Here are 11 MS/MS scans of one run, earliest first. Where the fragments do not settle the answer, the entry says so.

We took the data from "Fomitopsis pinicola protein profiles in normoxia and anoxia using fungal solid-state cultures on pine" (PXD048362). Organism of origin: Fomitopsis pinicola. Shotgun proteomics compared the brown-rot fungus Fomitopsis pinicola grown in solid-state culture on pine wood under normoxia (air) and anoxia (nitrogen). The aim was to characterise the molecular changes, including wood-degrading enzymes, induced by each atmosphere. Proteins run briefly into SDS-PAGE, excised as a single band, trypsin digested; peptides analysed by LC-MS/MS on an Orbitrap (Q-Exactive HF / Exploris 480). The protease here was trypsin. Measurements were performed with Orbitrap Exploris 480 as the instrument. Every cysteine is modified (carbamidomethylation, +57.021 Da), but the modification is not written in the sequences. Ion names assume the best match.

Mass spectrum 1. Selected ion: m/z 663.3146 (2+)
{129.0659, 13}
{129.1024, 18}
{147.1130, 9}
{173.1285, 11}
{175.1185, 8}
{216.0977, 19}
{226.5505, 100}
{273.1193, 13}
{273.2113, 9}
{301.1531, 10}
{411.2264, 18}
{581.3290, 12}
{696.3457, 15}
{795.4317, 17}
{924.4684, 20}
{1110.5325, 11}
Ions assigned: 924.4684 [y8], 216.0977 [b2], 411.2264 [y3], 129.1024 [y1-H2O], 795.4317 [y7], 273.1193 [b3], 581.3290 [y5], 1110.5325 [y10], 147.1130 [y1]
Leading candidate: TNGEEVDAVTYK - 0.99
Mass error: -0.0 ppm | Explained intensity: 45% | Cleavages seen: 7 of 11

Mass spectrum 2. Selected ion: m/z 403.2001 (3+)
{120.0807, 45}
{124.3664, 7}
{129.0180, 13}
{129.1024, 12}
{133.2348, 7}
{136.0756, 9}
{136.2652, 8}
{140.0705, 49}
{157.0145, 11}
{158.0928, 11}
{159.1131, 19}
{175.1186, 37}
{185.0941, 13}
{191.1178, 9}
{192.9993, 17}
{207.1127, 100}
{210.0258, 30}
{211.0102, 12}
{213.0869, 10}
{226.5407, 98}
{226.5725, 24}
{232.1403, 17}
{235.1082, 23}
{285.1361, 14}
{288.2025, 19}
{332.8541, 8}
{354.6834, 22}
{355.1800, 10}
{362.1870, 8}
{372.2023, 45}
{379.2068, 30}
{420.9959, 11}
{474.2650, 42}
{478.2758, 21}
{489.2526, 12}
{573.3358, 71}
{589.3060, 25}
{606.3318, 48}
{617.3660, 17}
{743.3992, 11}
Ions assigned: 606.3318 [y5], 120.0807 [imm(F)], 372.2023 [y6(2+)], 175.1186 [y1], 379.2068 [y3], 589.3060 [y5-NH3], 478.2758 [y4], 232.1403 [y2], 489.2526 [y8(2+)], 158.0928 [y1-NH3], 743.3992 [y6], 213.0869 [b2-H2O], 362.1870 [y3-NH3]
Leading candidate: ETSFHQVFGR - 0.99
Mass error: +0.2 ppm | Explained intensity: 32% | Cleavages seen: 7 of 9

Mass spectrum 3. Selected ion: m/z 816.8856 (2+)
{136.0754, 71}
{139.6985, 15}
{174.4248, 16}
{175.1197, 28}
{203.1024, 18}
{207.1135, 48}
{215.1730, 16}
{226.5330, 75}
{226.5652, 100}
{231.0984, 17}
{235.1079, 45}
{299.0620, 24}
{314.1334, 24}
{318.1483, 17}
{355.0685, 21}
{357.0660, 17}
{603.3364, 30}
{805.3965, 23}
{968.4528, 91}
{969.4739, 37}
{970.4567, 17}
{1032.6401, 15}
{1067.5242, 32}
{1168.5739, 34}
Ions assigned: 968.4528 [y8], 136.0754 [imm(Y)], 207.1135 [a2], 235.1079 [b2], 1168.5739 [y10], 1067.5242 [y9], 603.3364 [y5], 805.3965 [y7], 203.1024 [internal-TE-CO], 231.0984 [internal-TE], 318.1483 [b3-H2O]
Leading candidate: YATETVYSDLDVEK - 0.90
Mass error: -0.0 ppm | Explained intensity: 51% | Cleavages seen: 6 of 13

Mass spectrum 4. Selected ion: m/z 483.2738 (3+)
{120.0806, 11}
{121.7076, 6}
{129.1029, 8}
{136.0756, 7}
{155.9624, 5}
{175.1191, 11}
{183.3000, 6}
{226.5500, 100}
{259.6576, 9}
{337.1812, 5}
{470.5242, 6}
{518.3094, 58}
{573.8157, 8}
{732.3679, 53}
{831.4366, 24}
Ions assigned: 518.3094 [y4], 732.3679 [b6], 831.4366 [b7], 120.0806 [imm(F)], 175.1191 [y1], 259.6576 [y4(2+)], 136.0756 [imm(Y)]
Leading candidate: VTRPYDVVPVFR - 0.90
Mass error: +0.9 ppm | Explained intensity: 54% | Cleavages seen: 4 of 11

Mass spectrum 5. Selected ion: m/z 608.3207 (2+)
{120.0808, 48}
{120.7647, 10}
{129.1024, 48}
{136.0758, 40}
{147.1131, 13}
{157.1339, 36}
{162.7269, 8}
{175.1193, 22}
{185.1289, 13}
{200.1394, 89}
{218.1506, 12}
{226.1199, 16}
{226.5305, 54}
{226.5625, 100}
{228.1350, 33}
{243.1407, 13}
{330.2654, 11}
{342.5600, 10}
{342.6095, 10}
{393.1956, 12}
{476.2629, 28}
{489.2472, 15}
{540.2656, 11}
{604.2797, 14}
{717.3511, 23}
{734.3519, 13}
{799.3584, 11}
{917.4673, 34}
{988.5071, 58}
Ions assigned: 200.1394 [a2], 988.5071 [y9], 917.4673 [y8], 228.1350 [b2], 717.3511 [y6], 175.1193 [y1], 489.2472 [y4], 604.2797 [y5]
Leading candidate: NIASLIDEANR - 0.99
Mass error: +1.1 ppm | Explained intensity: 36% | Cleavages seen: 6 of 10

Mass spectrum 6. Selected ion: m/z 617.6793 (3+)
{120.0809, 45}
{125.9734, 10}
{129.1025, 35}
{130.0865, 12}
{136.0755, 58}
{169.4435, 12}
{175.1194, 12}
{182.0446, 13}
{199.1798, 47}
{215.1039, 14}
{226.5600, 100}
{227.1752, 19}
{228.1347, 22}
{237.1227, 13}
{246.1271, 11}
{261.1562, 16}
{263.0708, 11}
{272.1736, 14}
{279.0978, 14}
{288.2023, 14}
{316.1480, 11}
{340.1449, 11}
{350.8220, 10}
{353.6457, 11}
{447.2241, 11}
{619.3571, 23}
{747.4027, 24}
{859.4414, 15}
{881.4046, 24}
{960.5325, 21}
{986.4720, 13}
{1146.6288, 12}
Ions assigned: 120.0809 [imm(F)], 619.3571 [y5], 228.1347 [b2], 960.5325 [y9], 272.1736 [y2], 1146.6288 [y11], 175.1194 [y1]
Leading candidate: VQIINHSVGGVQSFIPR - 0.90
Mass error: -0.1 ppm | Explained intensity: 22% | Cleavages seen: 6 of 16

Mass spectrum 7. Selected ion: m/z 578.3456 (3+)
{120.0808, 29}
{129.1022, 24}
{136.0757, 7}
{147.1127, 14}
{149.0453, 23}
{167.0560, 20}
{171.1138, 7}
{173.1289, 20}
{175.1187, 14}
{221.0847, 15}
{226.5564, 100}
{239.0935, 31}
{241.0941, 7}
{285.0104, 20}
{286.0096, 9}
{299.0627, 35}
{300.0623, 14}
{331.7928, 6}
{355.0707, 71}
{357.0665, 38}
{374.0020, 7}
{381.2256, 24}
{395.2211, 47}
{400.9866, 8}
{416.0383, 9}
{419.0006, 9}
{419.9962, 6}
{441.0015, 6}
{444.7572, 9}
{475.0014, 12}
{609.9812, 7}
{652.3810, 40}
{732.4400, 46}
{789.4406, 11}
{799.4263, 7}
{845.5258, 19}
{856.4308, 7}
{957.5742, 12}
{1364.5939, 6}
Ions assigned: 395.2211 [b7(2+)], 732.4400 [y6], 652.3810 [b6], 120.0808 [b2-NH3(2+)], 845.5258 [y7], 175.1187 [y1], 789.4406 [b7], 444.7572 [b8(2+)]
Leading candidate: VRDIPAHVLPFVITR - 0.90
Mass error: +0.1 ppm | Explained intensity: 27% | Cleavages seen: 5 of 14

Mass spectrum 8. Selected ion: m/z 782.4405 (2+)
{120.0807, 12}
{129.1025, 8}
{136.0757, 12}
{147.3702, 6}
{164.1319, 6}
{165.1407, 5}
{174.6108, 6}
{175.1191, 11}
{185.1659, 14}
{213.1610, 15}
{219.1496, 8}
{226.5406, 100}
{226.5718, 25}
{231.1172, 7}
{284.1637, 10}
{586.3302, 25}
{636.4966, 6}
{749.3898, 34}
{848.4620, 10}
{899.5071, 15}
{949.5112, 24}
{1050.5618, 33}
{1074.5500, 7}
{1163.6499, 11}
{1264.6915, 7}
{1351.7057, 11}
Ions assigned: 749.3898 [y6], 1050.5618 [y9], 586.3302 [y5], 949.5112 [y8], 213.1610 [b2], 185.1659 [a2], 136.0757 [imm(Y)], 1351.7057 [y12], 175.1191 [y1], 1163.6499 [y10], 848.4620 [y7], 1264.6915 [y11]
Leading candidate: VLSTLTTVYPINSR - 0.99
Mass error: -0.2 ppm | Explained intensity: 48% | Cleavages seen: 9 of 13

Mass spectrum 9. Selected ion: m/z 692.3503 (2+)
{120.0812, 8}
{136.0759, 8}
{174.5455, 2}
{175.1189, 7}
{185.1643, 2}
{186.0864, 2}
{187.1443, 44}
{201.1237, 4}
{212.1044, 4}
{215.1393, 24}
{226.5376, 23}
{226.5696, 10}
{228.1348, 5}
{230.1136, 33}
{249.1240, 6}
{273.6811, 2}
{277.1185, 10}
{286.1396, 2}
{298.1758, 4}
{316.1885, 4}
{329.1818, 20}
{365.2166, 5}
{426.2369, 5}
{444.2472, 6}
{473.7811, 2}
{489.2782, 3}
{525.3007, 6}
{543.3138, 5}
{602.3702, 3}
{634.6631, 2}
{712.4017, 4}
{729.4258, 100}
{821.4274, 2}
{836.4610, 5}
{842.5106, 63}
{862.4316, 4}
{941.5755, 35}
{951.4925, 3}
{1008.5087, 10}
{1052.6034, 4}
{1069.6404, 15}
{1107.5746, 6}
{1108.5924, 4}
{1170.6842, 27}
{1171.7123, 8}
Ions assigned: 1008.5087 [y10], 277.1185 [b2], 120.0812 [imm(F)], 136.0759 [imm(Y)], 175.1189 [y1], 1107.5746 [y11], 249.1240 [a2], 836.4610 [y8], 602.3702 [y6], 951.4925 [y9], 489.2782 [y5]
Leading candidate: FEVGDAYLGAVSR - 0.90
Mass error: +2.2 ppm | Explained intensity: 12% | Cleavages seen: 7 of 12

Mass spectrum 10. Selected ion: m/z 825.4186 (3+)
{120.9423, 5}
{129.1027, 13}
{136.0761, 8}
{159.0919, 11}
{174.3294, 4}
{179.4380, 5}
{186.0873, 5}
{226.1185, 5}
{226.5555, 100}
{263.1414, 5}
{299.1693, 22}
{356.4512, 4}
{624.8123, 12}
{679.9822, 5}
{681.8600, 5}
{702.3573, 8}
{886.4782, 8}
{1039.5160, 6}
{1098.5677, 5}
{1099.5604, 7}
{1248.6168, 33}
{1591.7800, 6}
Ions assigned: 1248.6168 [y10], 299.1693 [b3], 624.8123 [y10(2+)], 136.0761 [imm(Y)], 1591.7800 [y13]
Leading candidate: IGQVAADDITELPQEYKDLEAR - 0.60

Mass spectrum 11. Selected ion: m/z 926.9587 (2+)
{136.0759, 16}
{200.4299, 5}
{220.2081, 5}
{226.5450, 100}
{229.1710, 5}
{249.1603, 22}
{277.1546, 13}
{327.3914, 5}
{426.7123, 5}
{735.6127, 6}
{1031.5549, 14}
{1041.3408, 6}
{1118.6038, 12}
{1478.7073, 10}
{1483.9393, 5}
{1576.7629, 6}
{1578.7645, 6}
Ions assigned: 249.1603 [a2], 136.0759 [imm(Y)], 1031.5549 [y9], 277.1546 [b2], 1118.6038 [y10], 1576.7629 [y14]
Leading candidate: YLVDDESGQLMSQLVR - 0.60